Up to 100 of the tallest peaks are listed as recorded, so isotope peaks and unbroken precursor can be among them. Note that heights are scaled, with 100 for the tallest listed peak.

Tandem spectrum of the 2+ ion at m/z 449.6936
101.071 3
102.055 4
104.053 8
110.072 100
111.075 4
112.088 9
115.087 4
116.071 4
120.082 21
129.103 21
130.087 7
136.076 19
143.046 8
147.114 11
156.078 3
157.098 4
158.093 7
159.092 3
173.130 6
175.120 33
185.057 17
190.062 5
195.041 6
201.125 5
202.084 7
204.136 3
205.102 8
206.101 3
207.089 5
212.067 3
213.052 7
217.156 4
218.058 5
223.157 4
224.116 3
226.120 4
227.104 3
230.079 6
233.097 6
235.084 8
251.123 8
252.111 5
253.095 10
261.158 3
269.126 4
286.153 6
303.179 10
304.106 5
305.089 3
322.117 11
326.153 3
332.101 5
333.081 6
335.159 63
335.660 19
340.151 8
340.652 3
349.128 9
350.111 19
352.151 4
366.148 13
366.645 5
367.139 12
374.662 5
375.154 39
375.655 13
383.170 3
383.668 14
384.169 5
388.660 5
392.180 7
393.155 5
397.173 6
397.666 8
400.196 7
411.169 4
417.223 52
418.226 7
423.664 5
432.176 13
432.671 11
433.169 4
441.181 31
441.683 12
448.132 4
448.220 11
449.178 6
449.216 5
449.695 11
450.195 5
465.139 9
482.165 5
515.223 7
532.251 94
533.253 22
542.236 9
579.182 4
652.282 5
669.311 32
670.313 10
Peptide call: DNHDNQR, confident
Elemental formula: C33H51N15O15; Calculated mass: 897.3689 Da; Error: +4.2 ppm; Share of listed intensity explained: 60%; Backbone bonds with an ion: 6 of 6; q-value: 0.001; Peptide ends: one end was not made by the enzyme
Peak identities:
- immonium H, 110.072
- y4, 532.251
- y5^2, 335.159
- y3, 417.223
- y1, 175.120
- y5, 669.311
- precursor-NH3^2, 441.181
- y4 13C, 533.253
- y5^2 13C, 335.660
- b3-NH3, 350.111
- y6-NH3^2, 383.668
- b3, 367.139
- precursor-NH3^2 13C, 441.683
- precursor^2, 449.695
- int HD, 253.095
- y5 13C, 670.313
- y2, 303.179
- immonium R-NH3, 112.088
- b3-H2O, 349.128
- b4-NH3, 465.139
- y1-NH3, 158.093
- y6^2, 392.180
- y3-NH3, 400.196
- a2, 202.084
- y3 13C, 418.226
- b2-NH3, 213.052
- y4-NH3, 515.223
- y2-NH3, 286.153
- b2, 230.079
- b4, 482.165
- y6-NH3^2 13C, 384.169
- int NH, 252.111
- y5-NH3, 652.282
- precursor^2 13C, 450.195
- immonium H 13C, 111.075
- b5-NH3, 579.182
- immonium Q, 101.071
- y5-H2O^2, 326.153
- int NH-CO, 224.116
- b2-H2O, 212.067

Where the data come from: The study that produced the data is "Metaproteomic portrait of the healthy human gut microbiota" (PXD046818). Fecal samples from existing datasets; LC-MS/MS data-dependent label-free acquisition on Orbitrap instruments, no subcellular or offline peptide fractionation; preparation per original studies. Experimental condition: organism: human gut metagenome; material: feces; clinical group: healthy. Protein digestion was performed with trypsin. For these measurements the instrument was orbitrap and fragmentation was done by HCD.